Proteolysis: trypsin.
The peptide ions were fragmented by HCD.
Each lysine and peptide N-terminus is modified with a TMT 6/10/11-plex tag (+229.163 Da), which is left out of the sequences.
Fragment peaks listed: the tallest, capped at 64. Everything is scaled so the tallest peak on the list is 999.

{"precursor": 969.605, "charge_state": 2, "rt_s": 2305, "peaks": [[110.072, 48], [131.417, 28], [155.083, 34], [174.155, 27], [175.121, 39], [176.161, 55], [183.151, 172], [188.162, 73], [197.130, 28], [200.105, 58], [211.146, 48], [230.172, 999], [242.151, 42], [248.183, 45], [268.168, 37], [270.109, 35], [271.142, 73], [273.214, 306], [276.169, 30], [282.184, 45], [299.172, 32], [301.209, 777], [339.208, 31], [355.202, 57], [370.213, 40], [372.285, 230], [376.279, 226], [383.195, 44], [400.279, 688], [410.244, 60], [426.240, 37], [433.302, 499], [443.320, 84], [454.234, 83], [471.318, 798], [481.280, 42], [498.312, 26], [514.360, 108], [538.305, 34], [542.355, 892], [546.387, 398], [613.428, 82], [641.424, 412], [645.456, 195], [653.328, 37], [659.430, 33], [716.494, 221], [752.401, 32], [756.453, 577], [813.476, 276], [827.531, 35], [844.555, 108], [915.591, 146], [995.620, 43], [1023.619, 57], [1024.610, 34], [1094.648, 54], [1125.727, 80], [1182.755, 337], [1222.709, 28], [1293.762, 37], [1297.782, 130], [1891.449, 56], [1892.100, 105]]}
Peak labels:
| m/z | ion |
|---|---|
| 376.279 | y1 +K |
| 433.302 | y2 +G |
| 546.387 | y3 +L |
| 645.456 | y4 +V |
| 716.494 | y5 +A |
| 844.555 | y6 +Q |
| 915.591 | y7 +A |
| 1125.727 | y9 +PI |
| 1182.755 | y10 +G |
| 1297.782 | y11 +N[+0.9840] |
| 301.209 | b1 +A |
| 400.279 | b2 +V |
| 471.318 | b3 +A |
| 542.355 | b4 +A |
| 641.424 | b5 +V |
| 756.453 | b6 +N[+0.9840] |
| 813.476 | b7 +G |
| 1023.619 | b9 +PI |
| 1094.648 | b10 +A |
| 1222.709 | b11 +Q |
| 827.531 | y6-NH3 |
| 273.214 | a1 |
| 372.285 | a2 |
| 443.320 | a3 |
| 514.360 | a4 |
| 613.428 | a5 |
| 995.620 | a9 |
| 155.083 | int(GP) |
| 183.151 | int(PI-CO) |
| 200.105 | int(AQ) |
| 211.146 | int(PI) |
| 242.151 | int(VAA) |
| 268.168 | int(GPI) |
| 270.109 | int(N[+0.9840]GP) |
| 271.142 | int(AQA) |
| 282.184 | int(PIA) |
| 299.172 | int(QAV) |
| 339.208 | int(GPIA) |
| 370.213 | int(AQAV) |
| 383.195 | int(N[+0.9840]GPI) |
| 410.244 | int(PIAQ) |
| 481.280 | int(PIAQA) |
| 230.172 | tag ion |
Proposed peptide: AVAAVN[+0.9840]GPIAQAVLGK (0.99)
Modifications: deamidation on N6
Formula: C82[13C]8H154N20[15N]2O24
Calculated mass: 1937.1715 Da
Explained intensity: 91%
Residues whose order the peaks leave open: P8-I9